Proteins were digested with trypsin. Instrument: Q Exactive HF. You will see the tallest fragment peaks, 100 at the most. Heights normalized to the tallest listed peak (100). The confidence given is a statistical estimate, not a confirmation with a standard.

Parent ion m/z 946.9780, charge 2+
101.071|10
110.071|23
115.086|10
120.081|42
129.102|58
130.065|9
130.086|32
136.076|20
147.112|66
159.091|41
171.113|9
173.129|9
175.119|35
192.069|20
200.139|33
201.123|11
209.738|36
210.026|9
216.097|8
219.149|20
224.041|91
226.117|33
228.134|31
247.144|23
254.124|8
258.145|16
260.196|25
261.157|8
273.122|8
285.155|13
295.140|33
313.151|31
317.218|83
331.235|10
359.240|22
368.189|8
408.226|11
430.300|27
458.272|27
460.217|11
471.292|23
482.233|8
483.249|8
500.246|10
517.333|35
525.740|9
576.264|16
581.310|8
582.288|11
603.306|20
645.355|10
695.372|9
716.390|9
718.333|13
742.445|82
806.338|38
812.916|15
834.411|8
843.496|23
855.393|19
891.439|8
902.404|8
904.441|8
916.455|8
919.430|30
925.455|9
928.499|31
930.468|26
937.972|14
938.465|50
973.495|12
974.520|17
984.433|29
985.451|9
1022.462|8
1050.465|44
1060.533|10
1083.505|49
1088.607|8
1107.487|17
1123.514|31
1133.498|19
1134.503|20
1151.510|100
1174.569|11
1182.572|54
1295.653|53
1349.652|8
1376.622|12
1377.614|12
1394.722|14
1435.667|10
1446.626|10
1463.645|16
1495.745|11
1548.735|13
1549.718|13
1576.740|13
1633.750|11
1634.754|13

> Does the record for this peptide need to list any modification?
None to report.

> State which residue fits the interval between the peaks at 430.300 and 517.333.
The interval measures 87.033 and matches serine (S), residue mass 87.032.

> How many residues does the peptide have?
16 amino acid residues.

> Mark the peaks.
101.071 is immonium Q, 129.102 is y1-H2O, 130.086 is y1-NH3, 136.076 is immonium Y, 147.112 is y1, 254.124 is b2-NH3, 258.145 is internal SIG, 260.196 is y2, 295.140 is internal PQS-H2O, 313.151 is internal PQS, 317.218 is y3, 430.300 is y4, 517.333 is y5, 525.740 is b8(2+), 576.264 is b9(2+), 742.445 is y7, 806.338 is b6, 843.496 is y8, 902.404 is b7-NH3, 919.430 is b7, 937.972 is prec-H2O(2+), 938.465 is prec-NH3(2+), 974.520 is y9, 1022.462 is a8, 1050.465 is b8, 1123.514 is a9, 1133.498 is b9-H2O, 1134.503 is b9-H2O+i, 1151.510 is b9, 1376.622 is b11, 1435.667 is a12, 1446.626 is b12-NH3, 1463.645 is b12, 1548.735 is a13, 1576.740 is b13, 1633.750 is b14, 1634.754 is b14+i

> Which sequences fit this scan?
NRENYEIMTPQSIGLK
How sure: confident
Next best: none

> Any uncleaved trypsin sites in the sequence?
No cut occurred after R2, so the count is 1.

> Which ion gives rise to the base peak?
The signal at m/z 1151.510 corresponds to b9, namely the first 9 residues (NRENYEIMT), charge 1+.

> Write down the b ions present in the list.
b6, b7, b8, b9, b11, b12, b13 and b14.